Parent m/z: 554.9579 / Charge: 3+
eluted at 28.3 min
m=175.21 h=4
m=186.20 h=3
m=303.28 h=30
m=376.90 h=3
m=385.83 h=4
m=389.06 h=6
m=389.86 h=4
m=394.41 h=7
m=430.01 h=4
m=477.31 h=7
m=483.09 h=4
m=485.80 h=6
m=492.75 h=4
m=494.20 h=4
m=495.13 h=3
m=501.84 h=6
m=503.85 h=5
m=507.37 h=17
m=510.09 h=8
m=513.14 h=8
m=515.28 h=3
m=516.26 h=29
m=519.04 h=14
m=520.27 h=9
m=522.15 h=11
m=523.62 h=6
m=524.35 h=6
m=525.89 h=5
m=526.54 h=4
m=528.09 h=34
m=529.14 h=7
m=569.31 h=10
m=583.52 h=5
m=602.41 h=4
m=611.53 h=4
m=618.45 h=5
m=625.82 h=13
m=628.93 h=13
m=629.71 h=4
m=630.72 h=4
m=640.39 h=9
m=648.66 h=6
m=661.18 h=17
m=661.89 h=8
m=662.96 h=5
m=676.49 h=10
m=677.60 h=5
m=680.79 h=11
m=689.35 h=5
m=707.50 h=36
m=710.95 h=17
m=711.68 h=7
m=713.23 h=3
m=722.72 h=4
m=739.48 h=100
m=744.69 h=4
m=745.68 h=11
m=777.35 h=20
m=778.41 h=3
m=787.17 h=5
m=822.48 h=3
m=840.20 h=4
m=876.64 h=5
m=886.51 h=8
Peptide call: [+57.0215]-KGVAINM[+15.9949]VTEEDKR
Confidence in the match: moderate, 75%
Also possible: K[+57.0215]GVAINM[+15.9949]VTEEDKR (very weak, 10%)
From protein: Eukaryotic initiation factor 4A-I (Eif4a1, P60843); Position in protein: 369-382; Organism: Mus musculus; Precursor neutral mass: 1661.852 Da
Peaks accounted for under the best match: 739.48 y13^2; 303.28 y2; 777.35 y6; 710.95 y12^2; 661.18 y11^2; 625.82 y10^2; 680.79 b12^2; 569.31 y9^2; 676.49 y5; 640.39 b6; 886.51 b8; 394.41 b7^2; 677.60 y5 M+1; 175.21 y1; 778.41 y6 M+1; 186.20 b1

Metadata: The analysed material came from Mus musculus. Conditions of this sample: material: heart ventricle lysate. Proteolytic enzyme: trypsin. Note that the data were acquired on LTQ Orbitrap Discovery with CID fragmentation. Fragments were measured at unit resolution, so match them within 0.5 m/z.